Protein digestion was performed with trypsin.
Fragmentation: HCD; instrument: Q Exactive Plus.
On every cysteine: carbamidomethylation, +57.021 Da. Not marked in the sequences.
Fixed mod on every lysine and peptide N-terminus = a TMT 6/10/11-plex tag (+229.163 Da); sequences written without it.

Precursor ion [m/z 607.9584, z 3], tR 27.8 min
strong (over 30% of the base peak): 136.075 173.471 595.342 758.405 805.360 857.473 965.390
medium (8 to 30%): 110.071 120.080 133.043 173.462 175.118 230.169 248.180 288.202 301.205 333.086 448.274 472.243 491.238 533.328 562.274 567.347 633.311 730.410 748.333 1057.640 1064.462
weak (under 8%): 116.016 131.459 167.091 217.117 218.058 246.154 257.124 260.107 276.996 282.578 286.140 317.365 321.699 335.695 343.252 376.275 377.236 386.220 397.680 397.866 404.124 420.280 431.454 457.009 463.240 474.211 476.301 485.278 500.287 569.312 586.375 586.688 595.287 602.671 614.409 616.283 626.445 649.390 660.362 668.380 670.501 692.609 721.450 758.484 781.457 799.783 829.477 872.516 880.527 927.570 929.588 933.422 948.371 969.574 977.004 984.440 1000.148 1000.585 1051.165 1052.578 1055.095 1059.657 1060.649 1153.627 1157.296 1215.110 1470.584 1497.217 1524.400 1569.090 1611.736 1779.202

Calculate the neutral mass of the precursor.
1820.853 Da, the result of (m/z minus 1.00728) times 3.

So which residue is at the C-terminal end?
It is arginine (R).

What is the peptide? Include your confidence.
1. AFFYVCGDAANMAR | almost certain, 99%

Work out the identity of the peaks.
120.080 imm. F | 133.043 imm. C(cam) | 136.075 imm. Y | 175.118 y1 | 218.058 internal-CG | 230.169 tag ion | 246.154 y2 | 257.124 internal-AAN | 260.107 internal-VC | 301.205 b1 | 333.086 internal-CGD | 404.124 internal-CGDA | 420.280 a2 | 448.274 b2 | 474.211 y4-NH3 | 491.238 y4 | 562.274 y5 | 567.347 a3 | 595.342 b3 | 616.283 y6-NH3 | 633.311 y6 | 730.410 a4 | 748.333 y7 | 758.405 b4 | 805.360 y8 | 829.477 a5 | 857.473 b5 | 948.371 y9-NH3 | 965.390 y9 | 1064.462 y10

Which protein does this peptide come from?
NADPH--cytochrome P450 reductase (cprA, G0S5R5, Chaetomium thermophilum), residues 754 to 767.